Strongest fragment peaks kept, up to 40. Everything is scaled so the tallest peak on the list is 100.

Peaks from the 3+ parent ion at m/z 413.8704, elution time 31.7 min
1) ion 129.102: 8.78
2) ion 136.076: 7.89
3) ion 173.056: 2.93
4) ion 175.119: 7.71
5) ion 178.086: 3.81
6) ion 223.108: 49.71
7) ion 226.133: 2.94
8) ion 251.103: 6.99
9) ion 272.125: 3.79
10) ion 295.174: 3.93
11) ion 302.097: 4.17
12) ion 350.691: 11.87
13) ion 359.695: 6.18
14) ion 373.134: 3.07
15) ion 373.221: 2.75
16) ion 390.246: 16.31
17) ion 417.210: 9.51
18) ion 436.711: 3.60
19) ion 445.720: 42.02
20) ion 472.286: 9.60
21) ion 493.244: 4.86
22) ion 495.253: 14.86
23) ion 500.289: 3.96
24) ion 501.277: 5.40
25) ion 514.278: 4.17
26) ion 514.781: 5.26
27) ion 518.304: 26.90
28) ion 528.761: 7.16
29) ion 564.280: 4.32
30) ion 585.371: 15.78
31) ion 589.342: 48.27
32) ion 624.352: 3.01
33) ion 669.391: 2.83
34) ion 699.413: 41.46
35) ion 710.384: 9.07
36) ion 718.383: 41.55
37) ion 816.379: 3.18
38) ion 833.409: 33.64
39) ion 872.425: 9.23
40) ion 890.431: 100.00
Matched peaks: {"y1": 175.119, "y3": 390.246, "y4": 518.304, "y5": 589.342, "y5 2+": 295.174, "y6": 718.383, "y6 2+": 359.695, "y7": 833.409, "y7 2+": 417.210, "y8": 890.431, "y8 2+": 445.720, "y9 2+": 495.253, "b2": 251.103, "y3-NH3": 373.221, "y4-H2O": 500.289, "y4-NH3": 501.277, "y6-H2O 2+": 350.691, "y7-NH3": 816.379, "y8-H2O": 872.425, "y8-H2O 2+": 436.711, "a2": 223.108, "internal-GD": 173.056, "internal-VGD": 272.125, "internal-GDE": 302.097, "internal-GDEA": 373.134, "immonium Y": 136.076}
ID: SYVGDEAQSKR - 99%
Modifications: none | Molecular formula: C51H82N16O20 | Precursor mass error: +0.2 ppm | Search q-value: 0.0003 | Precursor neutral mass: 1238.589 Da

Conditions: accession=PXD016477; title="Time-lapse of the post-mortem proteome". This sample is of Mus musculus origin. Sample conditions: strain: CBB6F1; material: mandible (dentary); genotype: wild type; treatment: post-mortem at 21 °C; time: 24 h post-mortem. Digestion was done with trypsin. Which instrument? Q Exactive.